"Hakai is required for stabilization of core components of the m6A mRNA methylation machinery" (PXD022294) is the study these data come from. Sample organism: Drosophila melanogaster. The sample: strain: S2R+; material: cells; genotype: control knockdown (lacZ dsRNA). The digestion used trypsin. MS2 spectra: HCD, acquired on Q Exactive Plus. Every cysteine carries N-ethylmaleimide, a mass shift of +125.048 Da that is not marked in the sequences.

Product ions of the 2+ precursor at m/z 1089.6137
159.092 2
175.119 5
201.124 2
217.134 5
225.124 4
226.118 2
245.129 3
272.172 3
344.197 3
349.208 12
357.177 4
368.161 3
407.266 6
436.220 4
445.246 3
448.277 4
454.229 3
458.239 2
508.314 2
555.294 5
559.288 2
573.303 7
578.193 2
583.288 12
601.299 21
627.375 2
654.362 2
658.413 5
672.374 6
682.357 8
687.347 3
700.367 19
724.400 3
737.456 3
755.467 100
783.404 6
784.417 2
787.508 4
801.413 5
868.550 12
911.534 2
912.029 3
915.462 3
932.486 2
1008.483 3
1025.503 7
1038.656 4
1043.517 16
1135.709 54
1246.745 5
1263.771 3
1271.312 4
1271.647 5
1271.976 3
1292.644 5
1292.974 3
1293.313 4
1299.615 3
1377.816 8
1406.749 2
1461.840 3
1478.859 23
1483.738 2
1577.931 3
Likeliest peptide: (ac)-LSGGPFVTNQPGLLPPLVTTK
Match confidence: 0.70
Measured neutral mass: 2177.213 Da
Annotation:
ion	m/z
int. VT	201.12
int. PF-CO	217.13
b(2)-H2O	225.12
int. QP	226.12
int. PF	245.13
int. PFV	344.20
y(3)	349.21
b(4)	357.18
int. PPLV	407.27
b(5)-H2O	436.22
int. PFVT	445.25
y(4)	448.28
b(5)	454.23
int. PPLVT	508.31
int. PFVTN	559.29
a(6)	573.30
b(6)-H2O	583.29
b(6)	601.30
y(6)	658.41
a(7)	672.37
b(7)-H2O	682.36
int. PFVTNQ	687.35
b(7)	700.37
y(7)-H2O	737.46
y(7)	755.47
b(8)-H2O	783.40
b(8)	801.41
y(8)	868.55
y(17)^2	911.53
y(17)^2 M+1	912.03
b(9)	915.46
b(10)-H2O	1025.50
y(10)	1038.66
b(10)	1043.52
y(11)	1135.71
y(12)-NH3	1246.75
y(12)	1263.77
y(13)	1377.82
y(14)-NH3	1461.84
y(14)	1478.86
y(15)	1577.93